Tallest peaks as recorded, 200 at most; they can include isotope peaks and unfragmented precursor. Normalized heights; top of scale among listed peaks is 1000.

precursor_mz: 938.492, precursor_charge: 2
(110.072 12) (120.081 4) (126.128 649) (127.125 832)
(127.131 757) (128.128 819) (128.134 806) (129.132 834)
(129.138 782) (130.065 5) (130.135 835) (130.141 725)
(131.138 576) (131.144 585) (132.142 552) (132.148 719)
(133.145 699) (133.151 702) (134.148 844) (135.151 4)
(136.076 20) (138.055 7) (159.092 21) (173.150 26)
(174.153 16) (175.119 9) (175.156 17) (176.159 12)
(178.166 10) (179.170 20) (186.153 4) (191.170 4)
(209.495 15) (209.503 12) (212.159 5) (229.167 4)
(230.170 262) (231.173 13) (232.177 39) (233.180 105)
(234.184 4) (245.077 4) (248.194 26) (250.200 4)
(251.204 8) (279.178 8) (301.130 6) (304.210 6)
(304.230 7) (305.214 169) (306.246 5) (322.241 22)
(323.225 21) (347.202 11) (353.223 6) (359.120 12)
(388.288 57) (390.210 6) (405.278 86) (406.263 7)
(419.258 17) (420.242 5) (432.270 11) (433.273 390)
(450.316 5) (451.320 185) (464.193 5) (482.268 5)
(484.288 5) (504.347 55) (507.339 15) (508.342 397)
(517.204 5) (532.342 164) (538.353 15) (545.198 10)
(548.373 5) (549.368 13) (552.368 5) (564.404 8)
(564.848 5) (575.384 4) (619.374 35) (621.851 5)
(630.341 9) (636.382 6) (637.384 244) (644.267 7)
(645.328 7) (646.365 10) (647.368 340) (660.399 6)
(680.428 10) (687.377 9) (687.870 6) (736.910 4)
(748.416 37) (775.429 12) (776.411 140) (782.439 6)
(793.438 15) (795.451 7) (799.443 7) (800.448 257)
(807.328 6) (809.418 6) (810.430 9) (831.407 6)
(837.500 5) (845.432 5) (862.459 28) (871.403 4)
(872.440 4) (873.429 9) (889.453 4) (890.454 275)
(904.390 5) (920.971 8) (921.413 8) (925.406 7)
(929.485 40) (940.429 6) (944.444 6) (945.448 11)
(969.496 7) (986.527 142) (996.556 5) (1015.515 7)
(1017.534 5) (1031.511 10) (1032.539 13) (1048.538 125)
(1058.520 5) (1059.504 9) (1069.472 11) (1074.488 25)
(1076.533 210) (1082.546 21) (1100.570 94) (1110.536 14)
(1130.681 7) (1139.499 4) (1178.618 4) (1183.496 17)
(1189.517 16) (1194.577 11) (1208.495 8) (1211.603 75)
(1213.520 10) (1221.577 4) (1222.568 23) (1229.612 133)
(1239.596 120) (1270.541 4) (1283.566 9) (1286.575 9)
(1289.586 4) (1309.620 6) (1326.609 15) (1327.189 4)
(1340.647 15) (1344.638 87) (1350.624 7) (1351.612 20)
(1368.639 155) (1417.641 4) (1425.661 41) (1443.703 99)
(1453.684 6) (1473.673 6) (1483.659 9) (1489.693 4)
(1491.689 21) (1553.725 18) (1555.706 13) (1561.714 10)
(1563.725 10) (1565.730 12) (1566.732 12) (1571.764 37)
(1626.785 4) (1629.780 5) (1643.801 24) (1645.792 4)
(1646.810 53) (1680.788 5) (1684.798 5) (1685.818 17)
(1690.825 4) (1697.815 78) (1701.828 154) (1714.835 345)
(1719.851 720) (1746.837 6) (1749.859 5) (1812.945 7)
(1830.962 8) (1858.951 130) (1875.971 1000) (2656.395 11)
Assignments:
451.320,y1 +K[TMTpro]
508.342,y2 +G
637.384,y3 +E
800.448,y4 +Y
986.527,y5 +W
1100.570,y6 +N
1229.612,y7 +E
1344.638,y8 +D
1443.703,y9 +V
433.273,b1 +[TMTpro]-Q
532.342,b2 +V
647.368,b3 +D
776.411,b4 +E
890.454,b5 +N
1076.533,b6 +W
1239.596,b7 +Y
1368.639,b8 +E
1425.661,b9 +G
782.439,y4-18
969.496,y5-17
1211.603,y7-18
630.341,b3-17
872.440,b5-18
873.429,b5-17
1058.520,b6-18
1059.504,b6-17
1221.577,b7-18
1222.568,b7-17
1350.624,b8-18
1351.612,b8-17
405.278,a1
504.347,a2
619.374,a3
748.416,a4
862.459,a5
1048.538,a6
1340.647,a8
929.485,p-18^2
1875.971,p
245.077,int(DE)
301.130,int(NW)
359.120,int(DEN)
464.193,int(NWY)
545.198,int(DENW)
136.076,imm(Y)
159.092,imm(W)
305.214,cleaved tag
126.128,tag reporter
127.125,tag reporter
127.131,tag reporter
128.128,tag reporter
128.134,tag reporter
129.132,tag reporter
129.138,tag reporter
130.135,tag reporter
130.141,tag reporter
131.138,tag reporter
131.144,tag reporter
132.142,tag reporter
132.148,tag reporter
133.145,tag reporter
133.151,tag reporter
134.148,tag reporter
135.151,tag reporter
Peptide candidates:
1. [TMTpro]-QVDENWYEGK[TMTpro] [99%]
Mods: a TMTpro tag on the N-terminus and a TMTpro tag on K10
Molecular formula: C72[13C]14H128N16[15N]4O26
Theoretical neutral mass: 1874.9660 Da
Share of listed intensity explained: 85%
Bonds covered: 9 of 9
Protein's organism: Python bivittatus
Measured neutral mass: 1874.969 Da
Order not shown by the fragments: none

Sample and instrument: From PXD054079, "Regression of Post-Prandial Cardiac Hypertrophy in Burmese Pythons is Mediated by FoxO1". Source organism: Python bivittatus. Recorded for this sample: material: heart ventricle tissue; mixed: pooled feeding timepoints (TMT multiplex). The protein sample was treated with trypsin for digestion. MS/MS acquired on Q Exactive HF-X. Fragment m/z values are singly charged equivalents where a charge could be assigned, and as recorded otherwise.